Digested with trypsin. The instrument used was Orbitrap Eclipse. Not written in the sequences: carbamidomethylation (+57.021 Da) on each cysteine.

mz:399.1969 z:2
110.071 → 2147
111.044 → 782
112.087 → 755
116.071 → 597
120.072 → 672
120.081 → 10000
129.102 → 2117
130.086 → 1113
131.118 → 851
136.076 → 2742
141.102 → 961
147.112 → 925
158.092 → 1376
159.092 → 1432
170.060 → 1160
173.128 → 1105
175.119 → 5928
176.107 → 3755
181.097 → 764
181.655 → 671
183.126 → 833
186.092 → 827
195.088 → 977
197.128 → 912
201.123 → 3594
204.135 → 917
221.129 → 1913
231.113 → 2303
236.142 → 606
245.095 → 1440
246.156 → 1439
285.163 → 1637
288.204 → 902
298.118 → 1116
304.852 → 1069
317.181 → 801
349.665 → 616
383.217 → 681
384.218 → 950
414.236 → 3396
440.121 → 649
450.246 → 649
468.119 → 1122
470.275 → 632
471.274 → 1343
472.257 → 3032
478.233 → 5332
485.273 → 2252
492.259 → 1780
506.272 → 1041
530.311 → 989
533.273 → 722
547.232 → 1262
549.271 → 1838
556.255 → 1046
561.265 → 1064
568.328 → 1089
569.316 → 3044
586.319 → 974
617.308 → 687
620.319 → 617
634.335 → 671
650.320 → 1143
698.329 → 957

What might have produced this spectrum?
FTAPM[Oxidation]SK - very strong, 99%

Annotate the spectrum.
147.11 is y1+, 478.23 is y4+, 549.27 is y5+, 650.32 is y6+, 129.10 is y1-H2O+, 130.09 is y1-NH3+, 317.18 is y3-CH4SO+, 414.24 is y4-CH4SO+, 485.27 is y5-CH4SO+, 586.32 is y6-CH4SO+, 231.11 is b2-H2O+, 221.13 is a2+, 120.08 is immonium F

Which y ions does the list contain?
y1, y4, y5 and y6.

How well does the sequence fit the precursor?
With a calculated m/z of 399.1967, the error comes to +0.4 ppm.